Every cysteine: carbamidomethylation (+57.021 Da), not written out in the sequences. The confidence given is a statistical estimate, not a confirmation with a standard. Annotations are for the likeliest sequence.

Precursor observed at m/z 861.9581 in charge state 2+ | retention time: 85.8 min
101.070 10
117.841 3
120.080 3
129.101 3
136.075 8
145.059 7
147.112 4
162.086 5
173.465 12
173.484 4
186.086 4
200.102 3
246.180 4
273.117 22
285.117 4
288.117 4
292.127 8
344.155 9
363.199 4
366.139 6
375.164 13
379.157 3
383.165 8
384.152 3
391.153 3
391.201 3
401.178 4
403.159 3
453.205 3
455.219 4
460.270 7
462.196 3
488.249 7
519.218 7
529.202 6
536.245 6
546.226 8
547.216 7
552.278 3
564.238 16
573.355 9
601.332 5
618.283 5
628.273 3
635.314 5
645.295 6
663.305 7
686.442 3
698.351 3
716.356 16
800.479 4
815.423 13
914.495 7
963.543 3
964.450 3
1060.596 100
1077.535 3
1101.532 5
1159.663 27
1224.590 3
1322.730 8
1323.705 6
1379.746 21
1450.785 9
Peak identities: 147.11 is y(1)+ +K, 246.18 is y(2)+ +V, 460.27 is y(4)+ +DV, 573.36 is y(5)+ +L, 686.44 is y(6)+ +I, 800.48 is y(7)+ +N, 963.54 is y(8)+ +Y, 1060.60 is y(9)+ +P, 1159.66 is y(10)+ +V, 1322.73 is y(11)+ +Y, 1379.75 is y(12)+ +G, 1450.79 is y(13)+ +A, 145.06 is b(2)+ +SG, 273.12 is b(3)+ +Q, 344.16 is b(4)+ +A, 401.18 is b(5)+ +G, 564.24 is b(6)+ +Y, 663.31 is b(7)+ +V, 129.10 is y(1)-H2O+, 383.17 is b(5)-H2O+, 384.15 is b(5)-NH3+, 546.23 is b(6)-H2O+, 547.22 is b(6)-NH3+, 645.30 is b(7)-H2O+, 536.25 is a(6)+, 635.31 is a(7)+, 186.09 is internal-GQ, 200.10 is internal-QA, 292.13 is internal-AGY, 375.16 is internal-PYN, 488.25 is internal-PYNI, 601.33 is internal-PYNIL, 716.36 is internal-PYNILD, 101.07 is Imm-Q, 136.08 is Imm-Y
Interpretation: SGQAGYVPYNILDVVK (prob. 99%)
Modifications: none | Elemental formula: C79H123N19O24 | Calculated mass: 1721.8988 Da | Intensity explained: 74% | Backbone bonds with an ion: 13 of 15 | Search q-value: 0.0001 | Observed mass: 1721.902 Da | Order not fixed by the main ion series: S1-G2, D13-V14

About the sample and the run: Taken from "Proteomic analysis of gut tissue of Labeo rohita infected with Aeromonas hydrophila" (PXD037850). The sample was prepared from Labeo rohita. SDS lysis, FASP trypsin digestion, C18 tip cleanup; 1 ug peptides on Easy-nLC 1200 with Orbitrap Fusion, 120 min gradient, DDA, label-free quantification. Sample conditions: material: intestine tissue; treatment: vehicle (PBS injection); time: 48 hours post infection. Enzyme used for proteolysis: trypsin. Run on Orbitrap Fusion, fragmented with HCD.